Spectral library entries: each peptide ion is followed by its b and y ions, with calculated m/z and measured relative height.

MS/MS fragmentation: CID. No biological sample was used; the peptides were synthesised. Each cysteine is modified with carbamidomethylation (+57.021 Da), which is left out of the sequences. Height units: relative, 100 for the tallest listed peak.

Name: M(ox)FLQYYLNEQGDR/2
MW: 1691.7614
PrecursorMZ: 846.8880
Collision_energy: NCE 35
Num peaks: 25
290.146 2 y2
295.111 15 b2
347.167 17 y3
408.195 40 b3
475.226 22 y4
536.254 23 b4
579.265 2 y9 2+
604.269 27 y5
643.294 1 y10 2+
699.317 47 b5
718.311 90 y6
773.370 4 y12 2+
831.396 67 y7
862.380 16 b6
975.464 40 b7
994.459 100 y8
1089.507 12 b8
1157.522 91 y9
1218.550 16 b9
1285.581 61 y10
1346.609 13 b10
1398.665 20 y11
1403.630 2 b11
1518.657 6 b12
1545.733 1 y12

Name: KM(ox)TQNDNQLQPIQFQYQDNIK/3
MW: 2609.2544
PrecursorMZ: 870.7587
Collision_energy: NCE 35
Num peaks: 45
276.138 1 b2
374.240 3 y3
377.185 1 b3
424.682 1 b7 2+
454.727 1 y7 2+
488.711 7 b8 2+
489.267 9 y4
505.244 3 b4
528.261 3 y8 2+
545.253 6 b9 2+
592.291 6 y9 2+
609.283 23 b10 2+
617.325 7 y5
619.287 2 b5
648.833 2 y10 2+
657.809 3 b11 2+
697.359 100 y11 2+
714.351 12 b12 2+
734.314 5 b6
761.388 17 y12 2+
778.380 16 b13 2+
780.389 19 y6
817.930 5 y13 2+
848.357 4 b7
851.914 14 b14 2+
908.447 12 y7
915.944 9 b15 2+
938.981 1 y15 2+
976.415 9 b8
997.475 4 b16 2+
1053.516 4 y17 2+
1055.516 27 y8
1061.505 7 b17 2+
1089.499 16 b9
1119.018 2 b18 2+
1168.069 5 y19 2+
1176.040 2 b19 2+
1183.574 22 y9
1217.558 49 b10
1232.582 10 b20 2+
1241.587 1 y20 2+
1296.658 2 y10
1393.711 52 y11
1427.695 3 b12
1521.770 5 y12

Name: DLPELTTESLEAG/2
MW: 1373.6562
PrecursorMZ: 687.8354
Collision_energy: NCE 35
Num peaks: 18
229.118 1 b2
276.119 3 y3
326.171 1 b3
389.203 2 y4
455.214 5 b4
476.235 8 y5
568.298 19 b5
605.278 13 y6
669.345 100 b6
706.325 24 y7
770.393 8 b7
807.373 18 y8
899.436 13 b8
920.457 8 y9
986.468 4 b9
1099.552 6 b10
1146.552 1 y11
1228.594 18 b11

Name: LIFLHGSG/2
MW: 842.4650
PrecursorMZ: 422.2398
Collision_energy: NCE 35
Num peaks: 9
227.175 31 b2
309.156 3 y6 2+
357.152 3 y4
374.244 3 b3
384.724 5 b7 2+
470.236 5 y5
617.304 100 y6
624.387 1 b5
730.388 3 y7

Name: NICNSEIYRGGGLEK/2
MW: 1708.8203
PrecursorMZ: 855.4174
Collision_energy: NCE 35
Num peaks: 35
276.155 2 y2
388.165 7 b3
389.239 2 y3
440.238 3 y8 2+
446.261 2 y4
502.208 2 b4
503.282 3 y5
560.304 18 y6
561.301 2 y10 2+
575.769 3 b9 2+
589.240 3 b5
604.280 4 b10 2+
604.817 4 y11 2+
661.301 3 b12 2+
661.839 4 y12 2+
716.405 17 y7
717.843 7 b13 2+
718.282 5 b6
741.854 100 y13 2+
782.365 10 b14 2+
798.396 19 y14 2+
831.367 4 b7
879.468 32 y8
992.552 25 y9
994.430 5 b8
1121.595 12 y10
1150.531 33 b9
1207.552 4 b10
1208.627 17 y11
1264.574 6 b11
1321.595 7 b12
1322.670 24 y12
1434.679 14 b13
1482.701 20 y13
1563.722 23 b14